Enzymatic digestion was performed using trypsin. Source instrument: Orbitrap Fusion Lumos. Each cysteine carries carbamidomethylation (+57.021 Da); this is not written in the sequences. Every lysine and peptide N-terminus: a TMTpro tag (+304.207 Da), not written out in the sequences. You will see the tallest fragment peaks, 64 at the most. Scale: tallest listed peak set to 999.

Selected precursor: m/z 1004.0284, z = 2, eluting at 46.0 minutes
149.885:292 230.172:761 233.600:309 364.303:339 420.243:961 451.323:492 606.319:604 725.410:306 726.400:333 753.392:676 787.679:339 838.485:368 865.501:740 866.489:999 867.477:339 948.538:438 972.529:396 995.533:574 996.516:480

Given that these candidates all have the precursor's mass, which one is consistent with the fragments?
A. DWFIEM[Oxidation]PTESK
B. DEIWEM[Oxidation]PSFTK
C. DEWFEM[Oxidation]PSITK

DWFIEM[Oxidation]PTESK (A). Matched fragment ions of the b and y series: 7 for A, 2 for B and 2 for C.

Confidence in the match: 99%
Marked peaks:
b1 420.243
y1 451.323
b2 606.319
a3 725.410
b3 753.392
a4 838.485
y5 865.501
b4 866.489
y6-CH4SO 948.538
b5 995.533